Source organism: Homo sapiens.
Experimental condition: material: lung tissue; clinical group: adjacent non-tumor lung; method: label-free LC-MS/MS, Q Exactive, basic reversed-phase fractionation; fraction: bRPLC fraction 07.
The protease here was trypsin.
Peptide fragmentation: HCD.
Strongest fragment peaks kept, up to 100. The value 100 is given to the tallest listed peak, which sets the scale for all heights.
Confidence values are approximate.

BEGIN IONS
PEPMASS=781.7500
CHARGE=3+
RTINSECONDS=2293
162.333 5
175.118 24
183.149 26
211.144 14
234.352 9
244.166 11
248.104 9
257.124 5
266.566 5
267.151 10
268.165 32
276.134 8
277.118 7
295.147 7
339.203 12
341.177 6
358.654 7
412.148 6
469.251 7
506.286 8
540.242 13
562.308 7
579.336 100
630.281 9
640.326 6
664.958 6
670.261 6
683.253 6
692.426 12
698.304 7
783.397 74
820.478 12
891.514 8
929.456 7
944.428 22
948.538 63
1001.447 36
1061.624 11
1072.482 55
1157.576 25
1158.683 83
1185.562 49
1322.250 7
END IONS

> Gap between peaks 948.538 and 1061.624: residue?
The spacing of 113.086 matches leucine or isoleucine (L/I), whose residue mass is 113.084.

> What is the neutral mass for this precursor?
Multiplying (m/z − 1.00728) by 3 gives a neutral mass of 2342.228 Da.

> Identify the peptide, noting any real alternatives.
[+43.0058]-RAPTC[+57.0215]SLDGALPLGAQIPAVHR
Posterior probability: 99%

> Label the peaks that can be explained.
175.12 y1, 183.15 int(LP-CO), 211.14 int(LP), 257.12 int(GAQ), 268.17 int(PLG), 295.15 y2-NH3, 339.20 int(QIP), 469.25 b4, 562.31 y5-NH3, 579.34 y5, 692.43 y6, 698.30 b6-H2O, 820.48 y7, 891.51 y8, 944.43 b8, 948.54 y9, 1001.45 b9, 1061.62 y10, 1072.48 b10, 1157.58 a11, 1158.68 y11, 1185.56 b11

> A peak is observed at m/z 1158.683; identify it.
It is y11 at m/z 1158.683: the last 11 residues (PLGAQIPAVHR), charge 1+.

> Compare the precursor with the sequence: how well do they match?
The theoretical m/z is 781.7499, which gives an error of +0.2 ppm.

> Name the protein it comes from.
FH1/FH2 domain-containing protein 1 (FHOD1, Q9Y613), residues 39 to 60.

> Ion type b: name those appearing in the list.
b4, b8, b9, b10 and b11.